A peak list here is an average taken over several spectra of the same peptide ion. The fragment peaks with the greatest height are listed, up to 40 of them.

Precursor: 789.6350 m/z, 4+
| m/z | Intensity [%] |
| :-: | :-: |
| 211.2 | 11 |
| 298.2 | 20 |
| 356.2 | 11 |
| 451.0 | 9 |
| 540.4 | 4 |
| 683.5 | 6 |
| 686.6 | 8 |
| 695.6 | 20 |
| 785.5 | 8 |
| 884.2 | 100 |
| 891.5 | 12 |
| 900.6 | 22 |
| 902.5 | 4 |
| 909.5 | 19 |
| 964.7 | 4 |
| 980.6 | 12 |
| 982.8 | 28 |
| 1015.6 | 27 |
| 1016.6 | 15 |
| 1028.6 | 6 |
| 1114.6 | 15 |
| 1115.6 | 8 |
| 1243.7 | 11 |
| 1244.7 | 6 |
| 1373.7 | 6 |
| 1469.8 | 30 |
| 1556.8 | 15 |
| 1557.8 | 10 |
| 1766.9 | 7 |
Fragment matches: 900.6 [y7], 451.0 [y7++], 1015.6 [y8], 1114.6 [y9], 1243.7 [y10], 1469.8 [y12], 1556.8 [y13], 1766.9 [y15], 884.2 [y15++], 1373.7 [y24++], 909.5 [b9], 695.6 [b13++], 683.5 [y5-NH3], 891.5 [b9-H2O], 1028.6 [b10-H2O], 785.5 [prec-H2O++++], 1016.6 [y8 13C], 1115.6 [y9 13C], 1244.7 [y10 13C], 1557.8 [y13 13C]
Plausible peptides:
#1 AHSNPLSDSHFPVPISPEEVDLSQHYPR | 90%
Chemical formula: C140H207N39O45
Monoisotopic mass: 3154.5108 Da
Backbone bonds with an ion: 9 of 27
Organism: Zea mays

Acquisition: The sample was prepared from Zea mays. Acquired with HCD fragmentation. Fragment tolerance: 0.5 m/z.